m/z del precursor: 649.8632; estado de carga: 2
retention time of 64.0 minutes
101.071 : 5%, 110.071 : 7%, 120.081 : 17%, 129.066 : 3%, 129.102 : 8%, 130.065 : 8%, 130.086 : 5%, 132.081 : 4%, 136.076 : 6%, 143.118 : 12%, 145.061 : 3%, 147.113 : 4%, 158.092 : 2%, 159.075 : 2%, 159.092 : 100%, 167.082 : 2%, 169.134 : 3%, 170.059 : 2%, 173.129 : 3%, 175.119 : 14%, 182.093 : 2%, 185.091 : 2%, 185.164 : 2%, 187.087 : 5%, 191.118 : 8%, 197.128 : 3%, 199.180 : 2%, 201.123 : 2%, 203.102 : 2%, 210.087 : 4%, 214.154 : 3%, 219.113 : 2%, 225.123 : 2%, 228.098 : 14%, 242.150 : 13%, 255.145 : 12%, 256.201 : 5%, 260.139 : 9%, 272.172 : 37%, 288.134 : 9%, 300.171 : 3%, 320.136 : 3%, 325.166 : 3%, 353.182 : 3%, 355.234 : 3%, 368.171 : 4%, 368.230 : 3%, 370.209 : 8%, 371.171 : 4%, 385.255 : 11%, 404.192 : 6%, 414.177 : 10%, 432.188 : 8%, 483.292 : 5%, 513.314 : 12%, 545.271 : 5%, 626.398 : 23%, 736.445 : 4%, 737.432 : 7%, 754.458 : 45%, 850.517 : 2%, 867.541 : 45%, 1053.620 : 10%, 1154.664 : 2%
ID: [Carbamyl]-TTWLQLQIPR
Posterior probability: 0.99
Could also be: none in contention
Modifications: carbamylation on the N-terminus | Theoretical neutral mass: 1297.7143 Da | Error: -1.9 ppm | Share of listed intensity explained: 74% | Bonds covered: 9 of 9 | Residues whose order the peaks leave open: none
Ions assigned: y1 (175.119) | y2 (272.172) | y3 (385.255) | y4 (513.314) | y5 (626.398) | y6 (754.458) | y7 (867.541) | y8 (1053.620) | y9 (1154.664) | b1 (145.061) | b3 (432.188) | b4 (545.271) | y1-NH3 (158.092) | y2-NH3 (255.145) | y3-NH3 (368.230) | y6-NH3 (737.432) | y7-NH3 (850.517) | b2-H2O (228.098) | b3-H2O (414.177) | a3 (404.192) | int LQ-CO (214.154) | int LQ (242.150) | int TW-CO (260.139) | int TW (288.134) | int WL (300.171) | int LQL (355.234) | int QLQ (370.209) | int LQLQ (483.292) | imm Q (101.071) | imm W (159.092)

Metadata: Sample: Homo sapiens. Recorded for this sample: clinical group: histologically normal; time: adult; material: monocytes; extract: basic reversed-phase peptide fractionation; method: basic reversed-phase fractionation, LTQ Orbitrap Velos; fraction: 02. Fragmented by HCD.